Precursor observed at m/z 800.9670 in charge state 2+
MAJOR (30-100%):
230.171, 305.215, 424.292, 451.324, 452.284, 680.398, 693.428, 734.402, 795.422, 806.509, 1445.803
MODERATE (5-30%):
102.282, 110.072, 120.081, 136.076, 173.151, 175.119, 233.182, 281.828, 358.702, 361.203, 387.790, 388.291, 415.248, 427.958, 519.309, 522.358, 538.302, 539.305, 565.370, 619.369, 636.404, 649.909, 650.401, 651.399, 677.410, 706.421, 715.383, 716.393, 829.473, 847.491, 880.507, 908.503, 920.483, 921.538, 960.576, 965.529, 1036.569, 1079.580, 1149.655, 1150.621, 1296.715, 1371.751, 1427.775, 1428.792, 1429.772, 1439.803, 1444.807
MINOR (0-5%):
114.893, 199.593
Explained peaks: 120.081 imm(F), 305.215 whole tag, 424.292 a1, 451.324 y1, 452.284 b1, 522.358 y2, 565.370 b2, 619.369 y3-17, 636.404 y3, 680.398 b3, 693.428 y4, 795.422 b4, 806.509 y5, 908.503 b5, 921.538 y6, 965.529 b6, 1036.569 y7, 1079.580 b7, 1149.655 y8, 1150.621 b8
Putative IDs:
1. (tmtpro)-FLDDLGNAK(tmtpro) - 0.99
Molecular formula: C60[13C]14H119N13[15N]4O21
Calculated monoisotopic mass: 1599.9118 Da
Intensity explained: 57%
Bonds covered: 8 of 8
Organism: Mus musculus

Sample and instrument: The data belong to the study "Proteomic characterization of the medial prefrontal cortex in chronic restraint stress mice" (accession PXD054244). Organism of origin: Mus musculus. Experimental condition: material: medial prefrontal cortex. Enzyme used for proteolysis: trypsin. Instrument of acquisition: Orbitrap Fusion Lumos.